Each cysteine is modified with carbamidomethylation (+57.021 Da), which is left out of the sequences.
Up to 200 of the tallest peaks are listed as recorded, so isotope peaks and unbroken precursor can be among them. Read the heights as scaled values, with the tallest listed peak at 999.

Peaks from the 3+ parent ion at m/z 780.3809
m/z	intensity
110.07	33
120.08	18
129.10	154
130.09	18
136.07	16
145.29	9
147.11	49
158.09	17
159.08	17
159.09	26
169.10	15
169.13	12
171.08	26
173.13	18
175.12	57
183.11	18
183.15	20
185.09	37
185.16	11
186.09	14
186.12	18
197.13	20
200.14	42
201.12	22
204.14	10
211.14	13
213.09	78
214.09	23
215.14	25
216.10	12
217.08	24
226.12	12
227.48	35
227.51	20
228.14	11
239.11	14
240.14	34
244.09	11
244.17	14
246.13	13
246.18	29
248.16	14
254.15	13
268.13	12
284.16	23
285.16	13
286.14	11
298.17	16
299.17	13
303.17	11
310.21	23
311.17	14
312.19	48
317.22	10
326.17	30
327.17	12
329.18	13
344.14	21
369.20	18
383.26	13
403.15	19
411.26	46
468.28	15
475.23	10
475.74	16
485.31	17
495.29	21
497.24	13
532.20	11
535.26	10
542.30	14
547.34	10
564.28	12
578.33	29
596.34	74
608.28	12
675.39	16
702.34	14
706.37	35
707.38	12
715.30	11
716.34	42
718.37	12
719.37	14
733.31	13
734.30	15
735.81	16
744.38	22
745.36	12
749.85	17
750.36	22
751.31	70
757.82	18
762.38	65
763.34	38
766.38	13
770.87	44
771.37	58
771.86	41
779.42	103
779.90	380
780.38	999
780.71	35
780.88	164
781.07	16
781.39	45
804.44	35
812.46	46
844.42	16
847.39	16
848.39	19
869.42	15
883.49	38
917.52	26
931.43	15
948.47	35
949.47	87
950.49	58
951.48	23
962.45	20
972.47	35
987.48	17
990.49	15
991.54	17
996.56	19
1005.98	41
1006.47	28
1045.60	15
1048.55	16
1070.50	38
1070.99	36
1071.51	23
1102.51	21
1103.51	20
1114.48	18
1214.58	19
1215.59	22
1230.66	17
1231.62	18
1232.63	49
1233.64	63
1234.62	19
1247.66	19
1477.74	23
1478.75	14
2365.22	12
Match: AKESWEMSSEEKLEQSTIVK
Estimated confidence: 90%
Protein match: Peptidyl-prolyl cis-trans isomerase FKBP4 (FKBP4, Q9TRY0)
Position in protein: 255-274
Neutral mass: 2338.121 Da
Ions assigned: [(129.10, "y1-H2O"), (130.09, "y1-NH3"), (147.11, "y1"), (159.09, "imm(W)"), (183.11, "b2-NH3"), (200.14, "b2"), (246.18, "y2"), (311.17, "b3-H2O"), (329.18, "b3"), (547.34, "y5"), (675.39, "y6"), (780.38, "p+++"), (780.71, "p+++ isotope"), (804.44, "y7"), (869.42, "y15++"), (917.52, "y8"), (931.43, "b16-H2O++"), (962.45, "y16++"), (1005.98, "y17++"), (1045.60, "y9"), (1070.50, "y18++"), (1477.74, "y13"), (1478.75, "y13 isotope")]

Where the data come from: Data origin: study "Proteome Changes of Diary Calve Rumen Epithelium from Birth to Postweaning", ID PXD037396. This one is from Bos taurus. For digestion, trypsin was used. Acquisition: HCD on Q Exactive HF.